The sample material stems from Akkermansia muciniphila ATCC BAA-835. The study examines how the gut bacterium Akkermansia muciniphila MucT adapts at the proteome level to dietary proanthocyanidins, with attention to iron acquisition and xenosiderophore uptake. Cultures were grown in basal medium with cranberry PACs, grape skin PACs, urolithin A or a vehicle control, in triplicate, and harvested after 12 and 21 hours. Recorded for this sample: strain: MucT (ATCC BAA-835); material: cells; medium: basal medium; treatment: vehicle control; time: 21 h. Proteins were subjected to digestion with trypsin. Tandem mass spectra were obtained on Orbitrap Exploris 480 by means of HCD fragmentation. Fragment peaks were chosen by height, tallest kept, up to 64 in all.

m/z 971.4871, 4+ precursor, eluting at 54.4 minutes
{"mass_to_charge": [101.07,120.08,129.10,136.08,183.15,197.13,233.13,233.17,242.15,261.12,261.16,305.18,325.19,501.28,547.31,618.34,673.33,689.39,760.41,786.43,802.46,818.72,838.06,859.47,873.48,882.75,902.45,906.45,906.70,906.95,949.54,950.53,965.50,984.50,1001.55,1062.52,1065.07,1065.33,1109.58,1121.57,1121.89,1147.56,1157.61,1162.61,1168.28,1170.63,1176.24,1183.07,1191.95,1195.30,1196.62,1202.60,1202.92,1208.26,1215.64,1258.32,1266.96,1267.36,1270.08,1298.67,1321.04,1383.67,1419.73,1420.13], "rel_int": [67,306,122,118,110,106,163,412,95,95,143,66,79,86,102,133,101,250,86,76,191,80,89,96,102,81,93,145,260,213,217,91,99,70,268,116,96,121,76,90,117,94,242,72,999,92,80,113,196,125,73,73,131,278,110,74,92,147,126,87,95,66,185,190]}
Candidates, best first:
1) LFPYANNLLANLC[Propionamide]AGSKEHEQEAEGYFLAALESAK (outside chance)
Observed mass: 3881.919 Da
Fragment annotation: y3 +SAK (305.18) | y5 +LE (547.31) | y6 +A (618.34) | y7 +A (689.39) | y8 +L (802.46) | y9 +F (949.54) | y12 +EGY (1298.67) | y21²⁺ (1147.56) | y22²⁺ +A (1183.07) | y23²⁺ +C[Propionamide] (1270.08) | y25²⁺ +NL (1383.67) | y31³⁺ (1121.57) | y33³⁺ +PY (1208.26) | y33⁴⁺ (906.45) | b2 +LF (261.16) | y1-H2O (129.10) | a2 (233.17) | PYANNL internal (673.33) | imm(Q) (101.07) | imm(F) (120.08) | imm(Y) (136.08) | y33⁴⁺ iso1 (906.70) | y33⁴⁺ iso2 (906.95)